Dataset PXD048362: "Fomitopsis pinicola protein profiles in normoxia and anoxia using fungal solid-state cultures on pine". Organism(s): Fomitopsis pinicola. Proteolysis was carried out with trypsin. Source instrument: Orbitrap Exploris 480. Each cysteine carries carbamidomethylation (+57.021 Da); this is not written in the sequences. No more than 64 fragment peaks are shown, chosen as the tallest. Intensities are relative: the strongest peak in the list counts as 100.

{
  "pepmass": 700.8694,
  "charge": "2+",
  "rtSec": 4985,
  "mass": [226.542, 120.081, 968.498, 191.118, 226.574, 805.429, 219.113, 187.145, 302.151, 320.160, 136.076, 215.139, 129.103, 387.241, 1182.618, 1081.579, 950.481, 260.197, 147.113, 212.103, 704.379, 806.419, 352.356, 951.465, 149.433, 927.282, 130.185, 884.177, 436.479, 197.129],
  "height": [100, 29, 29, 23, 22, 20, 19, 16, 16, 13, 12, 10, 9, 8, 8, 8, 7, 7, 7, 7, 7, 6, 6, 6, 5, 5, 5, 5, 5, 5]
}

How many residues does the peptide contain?
Length: 12 residues.

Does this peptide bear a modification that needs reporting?
No modifications to list.

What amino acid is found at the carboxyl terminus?
Lysine, i.e. K.

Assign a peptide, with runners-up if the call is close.
AFTLYTTLDDLK (confident)

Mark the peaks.
imm. F at 120.08 | y1-H2O at 129.10 | imm. Y at 136.08 | y1 at 147.11 | internal TL-CO at 187.15 | a2 at 191.12 | internal TL-H2O at 197.13 | internal TL at 215.14 | b2 at 219.11 | y2 at 260.20 | b3-H2O at 302.15 | b3 at 320.16 | y6 at 704.38 | y7 at 805.43 | y8-H2O at 950.48 | y8-NH3 at 951.47 | y8 at 968.50 | y9 at 1081.58 | y10 at 1182.62

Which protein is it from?
FAD/NAD(P)-binding domain-containing protein (DAEQUDRAFT_766315, A0A165PQH1, Daedalea quercina), residues 195 to 206 (shared; other genes: 3).

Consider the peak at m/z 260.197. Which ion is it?
You are looking at y2 at m/z 260.197, which corresponds to the last 2 residues (LK), charge 1+.